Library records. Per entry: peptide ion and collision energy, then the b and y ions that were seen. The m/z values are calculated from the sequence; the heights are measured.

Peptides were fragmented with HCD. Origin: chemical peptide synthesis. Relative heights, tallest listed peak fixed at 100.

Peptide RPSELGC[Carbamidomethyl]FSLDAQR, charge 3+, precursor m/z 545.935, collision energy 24
175.1190	6	y1
254.1611	3	b2
292.1635	3	b5^2
301.6665	9	y5^2
303.1775	6	y2
320.6743	8	b6^2
345.1825	9	y6^2
374.2146	25	y3
400.6896	30	b7^2
418.7167	16	y7^2
470.2358	11	b4
474.2238	21	b8^2
489.2416	100	y4
498.7320	9	y8^2
517.7398	40	b9^2
527.2427	1	y9^2
574.2819	4	b10^2
583.3198	19	b5
602.3256	64	y5
631.7953	6	b11^2
640.3413	34	b6
667.3139	1	b12^2
689.3577	92	y6
800.3719	60	b7
836.4261	38	y7
947.4404	18	b8
996.4567	2	y8
1034.4724	12	b9
1053.4781	2	y9

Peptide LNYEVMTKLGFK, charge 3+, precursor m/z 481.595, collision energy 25
147.1128	3	y1
228.1343	24	b2
294.1812	1	y2
347.2183	2	y6^2
351.2027	4	y3
391.1976	2	b3
412.7386	6	y7^2
462.2728	21	y8^2
464.2867	5	y4
526.7941	15	y9^2
592.3817	4	y5
608.3257	100	y10^2
619.3086	1	b5
665.3472	75	y11^2
693.4294	12	y6
824.4698	15	y7
923.5383	14	y8
1052.5809	7	y9

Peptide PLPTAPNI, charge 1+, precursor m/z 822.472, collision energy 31
211.1441	19	b2
246.1448	7	y2
308.1969	3	b3
343.1976	100	y3
409.2445	10	b4
414.2347	25	y4
480.2816	30	b5
612.3351	68	y6
725.4192	6	y7

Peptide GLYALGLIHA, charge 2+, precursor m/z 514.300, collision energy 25
171.1128	17	b2
227.1139	26	y2
312.1974	3	y6^2
334.1761	47	b3
340.1979	11	y3
405.2133	45	b4
429.2476	40	y8^2
453.2820	9	y4
510.3035	100	y5
518.2973	17	b5
575.3188	3	b6
623.3875	80	y6
688.4028	2	b7
694.4246	71	y7
857.4880	50	y8

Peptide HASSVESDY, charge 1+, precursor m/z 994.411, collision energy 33
209.1033	100	b2
296.1353	30	b3
383.1674	25	b4
482.2358	22	b5
611.2784	32	b6
698.3104	10	b7
813.3373	30	b8

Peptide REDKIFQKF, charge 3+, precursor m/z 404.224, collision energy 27
166.0863	36	y1
265.1401	6	b4^2
285.1577	7	y4^2
286.1510	11	b2
294.1812	38	y2
321.6821	35	b5^2
341.6998	9	y5^2
395.2163	7	b6^2
401.1779	53	b3
405.7473	4	y6^2
422.2398	14	y3
459.2456	7	b7^2
463.2607	4	y7^2
523.2931	39	b8^2
529.2729	100	b4
569.3082	54	y4
642.3569	9	b5
682.3923	8	y5
789.4254	5	b6
917.4839	7	b7

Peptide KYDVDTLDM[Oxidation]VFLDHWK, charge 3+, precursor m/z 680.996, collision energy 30
147.1128	13	y1
235.6292	2	y3^2
292.1656	4	b2
333.1921	22	y2
407.1925	7	b3
418.2134	3	b7^2
423.2189	19	y6^2
470.2510	22	y3
472.7531	3	y7^2
475.7269	10	b8^2
506.2609	13	b4
546.2708	11	y8^2
549.2446	15	b9^2
585.2780	31	y4
598.7788	4	b10^2
603.7842	10	y9^2
621.2878	17	b5
660.3263	24	y10^2
698.3621	48	y5
710.8501	7	y11^2
722.3356	28	b6
768.3636	8	y12^2
817.8978	7	y13^2
835.4196	23	b7
845.4304	100	y6
854.8980	3	b14^2
875.4113	12	y14^2
944.4988	29	y7
950.4465	48	b8
956.9429	11	y15^2
1091.5343	6	y8
1097.4819	28	b9
1196.5504	14	b10
1206.5612	11	y9

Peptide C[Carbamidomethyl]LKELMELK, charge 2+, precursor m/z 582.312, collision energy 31
147.1128	82	y1
260.1969	95	y2
274.1220	39	b2
388.1957	3	b6^2
389.2395	11	y3
402.2169	5	b3
445.7544	25	y7^2
452.7170	8	b7^2
502.2964	12	y8^2
520.2800	16	y4
531.2595	18	b4
633.3640	27	y5
644.3436	20	b5
762.4066	63	y6
775.3841	22	b6
890.5016	100	y7
904.4267	68	b7
1003.5856	8	y8
1017.5107	22	b8

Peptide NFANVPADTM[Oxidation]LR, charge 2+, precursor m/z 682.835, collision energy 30
175.1190	5	y1
262.1186	30	b2
333.1557	22	b3
410.2051	7	y7^2
447.1987	18	b4
536.2861	7	y4
546.2671	21	b5
651.3130	4	y5
722.3502	3	y6
819.4029	100	y7
918.4713	9	y8
1032.5143	16	y9
1103.5514	13	y10

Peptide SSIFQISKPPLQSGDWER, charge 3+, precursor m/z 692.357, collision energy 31
175.0713	5	b2
175.1190	6	y1
288.1554	11	b3
435.2238	4	b4
490.2408	13	y3
544.2620	5	y9^2
563.2824	3	b5
592.7884	100	y10^2
662.2892	6	y5
700.3519	11	y12^2
749.3213	12	y6
756.8939	15	y13^2
820.9232	7	y14^2
877.3799	8	y7
894.4574	10	y15^2
990.4639	4	y8
1087.5167	18	y9
1184.5695	59	y10
1312.6644	2	y11
1399.6964	4	y12
1512.7805	2	y13

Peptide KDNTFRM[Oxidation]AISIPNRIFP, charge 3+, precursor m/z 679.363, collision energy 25
116.0706	14	y1
263.1390	14	y2
372.2136	14	y6^2
547.2766	43	b9^2
590.7926	29	b10^2
647.3347	71	b11^2
743.4199	100	y6
943.5359	29	y8
954.4935	43	y16^2
961.0093	29	b16^2